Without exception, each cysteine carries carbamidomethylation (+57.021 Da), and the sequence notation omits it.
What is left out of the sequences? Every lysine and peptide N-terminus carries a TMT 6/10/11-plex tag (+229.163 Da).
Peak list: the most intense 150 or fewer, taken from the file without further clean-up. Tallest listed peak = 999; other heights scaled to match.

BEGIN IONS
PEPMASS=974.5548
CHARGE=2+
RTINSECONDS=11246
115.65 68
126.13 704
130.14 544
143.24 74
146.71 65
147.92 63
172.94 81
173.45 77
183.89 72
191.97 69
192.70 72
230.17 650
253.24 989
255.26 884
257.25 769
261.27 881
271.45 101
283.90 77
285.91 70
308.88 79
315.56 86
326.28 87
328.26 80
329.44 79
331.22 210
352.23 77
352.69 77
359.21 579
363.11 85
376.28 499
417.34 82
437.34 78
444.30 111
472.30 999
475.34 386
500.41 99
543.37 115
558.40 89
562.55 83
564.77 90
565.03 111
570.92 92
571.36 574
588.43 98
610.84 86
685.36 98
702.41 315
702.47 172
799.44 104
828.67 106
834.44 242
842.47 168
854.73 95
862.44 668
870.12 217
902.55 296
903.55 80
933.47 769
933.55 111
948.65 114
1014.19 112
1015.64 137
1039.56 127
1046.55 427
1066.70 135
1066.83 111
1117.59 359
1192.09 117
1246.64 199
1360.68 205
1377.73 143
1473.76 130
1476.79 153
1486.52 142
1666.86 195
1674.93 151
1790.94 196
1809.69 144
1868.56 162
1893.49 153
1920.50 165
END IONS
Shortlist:
1. ELVMCAIAENIVK, probability 99%
Modifications: only the fixed ones
Formula: C80[13C]8H152N18[15N]2O24S2
Monoisotopic mass: 1947.0939 Da
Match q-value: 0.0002
From protein: Fibrillin 1 (MGAL_10B036187, A0A8B6GUZ8)
Position in protein: 750-762
Organism: Mytilus galloprovincialis
Neutral mass: 1947.095 Da
Residues whose order the peaks leave open: none
Matched peaks: 376.28 is y1, 475.34 is y2, 588.43 is y3, 702.47 is y4, 902.55 is y6, 1015.64 is y7, 1377.73 is y10, 359.21 is b1, 472.30 is b2, 571.36 is b3, 702.41 is b4, 862.44 is b5, 933.47 is b6, 1046.55 is b7, 1117.59 is b8, 1246.64 is b9, 1360.68 is b10, 1473.76 is b11, 331.22 is a1, 444.30 is a2, 543.37 is a3, 834.44 is a5, 363.11 is internal-MCA, 230.17 is intact tag, 126.13 is reporter, 130.14 is reporter, 903.55 is y6 13C

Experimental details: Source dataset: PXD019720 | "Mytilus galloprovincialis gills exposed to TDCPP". Sampled organism(s): Mytilus galloprovincialis. enzyme=trypsin. Instrument | LTQ Orbitrap Elite.